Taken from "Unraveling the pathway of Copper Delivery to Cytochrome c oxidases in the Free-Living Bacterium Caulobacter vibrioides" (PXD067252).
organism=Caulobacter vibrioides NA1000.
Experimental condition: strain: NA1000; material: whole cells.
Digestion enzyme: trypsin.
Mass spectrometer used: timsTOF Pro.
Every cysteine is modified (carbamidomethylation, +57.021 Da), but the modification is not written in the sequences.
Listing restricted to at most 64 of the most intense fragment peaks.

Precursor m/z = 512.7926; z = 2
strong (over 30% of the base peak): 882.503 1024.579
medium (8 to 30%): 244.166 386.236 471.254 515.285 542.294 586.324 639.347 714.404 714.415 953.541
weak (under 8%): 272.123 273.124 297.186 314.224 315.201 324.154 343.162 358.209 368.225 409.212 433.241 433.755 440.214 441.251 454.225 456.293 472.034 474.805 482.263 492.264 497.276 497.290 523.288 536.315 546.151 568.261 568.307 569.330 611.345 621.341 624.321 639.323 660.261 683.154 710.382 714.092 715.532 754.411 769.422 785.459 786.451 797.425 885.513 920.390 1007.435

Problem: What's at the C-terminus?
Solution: K = lysine.

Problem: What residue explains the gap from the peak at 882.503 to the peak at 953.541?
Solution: That is a gap of 71.038, so it matches alanine (A) (residue mass 71.037).

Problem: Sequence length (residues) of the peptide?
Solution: The peptide has 11 residues.

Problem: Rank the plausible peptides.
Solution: AAPAKAEAAPK
Match confidence: confident

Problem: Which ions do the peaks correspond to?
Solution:
244.166,y2
272.123,int. AEA
315.201,y3
343.162,int. AEAA
386.236,y4
433.241,y9-NH3²⁺
497.276,y5-H2O
515.285,y5
568.307,y6-H2O
586.324,y6
621.341,b7-H2O
639.347,b7
710.382,b8
714.415,y7
785.459,y8
882.503,y9
953.541,y10
1024.579,p

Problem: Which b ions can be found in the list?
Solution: b7 and b8.

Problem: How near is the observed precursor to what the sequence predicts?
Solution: The calculated m/z is 512.7929, so the error is -0.6 ppm.

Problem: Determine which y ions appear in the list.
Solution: y2, y3, y4, y5, y6, y7, y8, y9 and y10.

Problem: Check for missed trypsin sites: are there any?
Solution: 1: after K5.